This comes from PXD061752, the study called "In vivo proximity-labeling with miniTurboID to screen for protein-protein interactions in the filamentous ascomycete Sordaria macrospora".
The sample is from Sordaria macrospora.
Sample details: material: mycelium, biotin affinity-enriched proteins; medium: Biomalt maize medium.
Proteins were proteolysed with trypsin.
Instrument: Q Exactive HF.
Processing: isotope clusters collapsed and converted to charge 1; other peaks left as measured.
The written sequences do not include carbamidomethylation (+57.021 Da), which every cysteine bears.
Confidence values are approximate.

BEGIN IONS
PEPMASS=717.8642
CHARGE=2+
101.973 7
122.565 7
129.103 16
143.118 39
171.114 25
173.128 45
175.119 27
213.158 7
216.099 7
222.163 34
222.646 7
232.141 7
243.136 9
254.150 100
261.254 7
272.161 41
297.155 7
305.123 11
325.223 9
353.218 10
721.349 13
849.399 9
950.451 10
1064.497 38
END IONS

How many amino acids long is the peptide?
Residues: 14.

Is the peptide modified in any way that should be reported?
No, none.

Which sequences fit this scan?
GLTVNTQTASTGER, very strong

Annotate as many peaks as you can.
  175.119 y1
  721.349 y7
  849.399 y8
  950.451 y9
  1064.497 y10
  171.114 b2
  272.161 b3
  254.150 b3-H2O
  353.218 b4-H2O
  143.118 a2
  216.099 int. NT

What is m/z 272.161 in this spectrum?
m/z 272.161 is due to b3, that is, the first 3 residues (GLT), charge 1+.

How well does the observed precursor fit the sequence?
The theoretical value, m/z 717.8628, yields a relative error of +2.0 ppm.